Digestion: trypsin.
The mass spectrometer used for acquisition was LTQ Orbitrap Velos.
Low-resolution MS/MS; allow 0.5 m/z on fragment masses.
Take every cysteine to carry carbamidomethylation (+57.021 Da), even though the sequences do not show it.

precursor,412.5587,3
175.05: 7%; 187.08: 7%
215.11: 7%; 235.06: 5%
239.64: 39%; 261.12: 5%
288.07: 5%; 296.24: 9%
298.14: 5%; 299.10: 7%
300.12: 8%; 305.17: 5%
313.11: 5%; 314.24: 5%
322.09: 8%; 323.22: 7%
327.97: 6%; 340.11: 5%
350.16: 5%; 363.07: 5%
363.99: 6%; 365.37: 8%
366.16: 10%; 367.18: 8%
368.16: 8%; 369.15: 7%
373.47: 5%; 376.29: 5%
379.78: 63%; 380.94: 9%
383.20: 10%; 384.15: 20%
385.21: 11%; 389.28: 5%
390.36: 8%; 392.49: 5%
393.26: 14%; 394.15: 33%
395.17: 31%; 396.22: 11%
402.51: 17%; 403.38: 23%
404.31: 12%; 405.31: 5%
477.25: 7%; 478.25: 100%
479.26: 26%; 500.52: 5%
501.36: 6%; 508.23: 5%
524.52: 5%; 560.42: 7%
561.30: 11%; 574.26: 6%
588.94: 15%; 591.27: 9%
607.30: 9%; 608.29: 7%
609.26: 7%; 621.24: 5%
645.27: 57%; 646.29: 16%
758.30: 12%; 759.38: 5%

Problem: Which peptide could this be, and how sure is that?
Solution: SFELPALPYAK (99%)

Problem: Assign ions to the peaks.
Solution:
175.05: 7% ?; 187.08: 7% ?
215.11: 7% ?; 235.06: 5% b2
239.64: 39% y4^2; 261.12: 5% ?
288.07: 5% ?; 296.24: 9% y5^2
298.14: 5% ?; 299.10: 7% ?
300.12: 8% ?; 305.17: 5% ?
313.11: 5% ?; 314.24: 5% ?
322.09: 8% ?; 323.22: 7% ?
327.97: 6% ?; 340.11: 5% ?
350.16: 5% ?; 363.07: 5% ?
363.99: 6% b3; 365.37: 8% ?
366.16: 10% ?; 367.18: 8% ?
368.16: 8% ?; 369.15: 7% ?
373.47: 5% ?; 376.29: 5% ?
379.78: 63% b7^2; 380.94: 9% ?
383.20: 10% ?; 384.15: 20% ?
385.21: 11% ?; 389.28: 5% ?
390.36: 8% ?; 392.49: 5% ?
393.26: 14% ?; 394.15: 33% ?
395.17: 31% ?; 396.22: 11% ?
402.51: 17% ?; 403.38: 23% ?
404.31: 12% ?; 405.31: 5% ?
477.25: 7% b4; 478.25: 100% y4
479.26: 26% y4 13C; 500.52: 5% ?
501.36: 6% ?; 508.23: 5% ?
524.52: 5% ?; 560.42: 7% ?
561.30: 11% ?; 574.26: 6% b5
588.94: 15% ?; 591.27: 9% y5
607.30: 9% ?; 608.29: 7% ?
609.26: 7% ?; 621.24: 5% ?
645.27: 57% b6; 646.29: 16% b6 13C
758.30: 12% b7; 759.38: 5% ?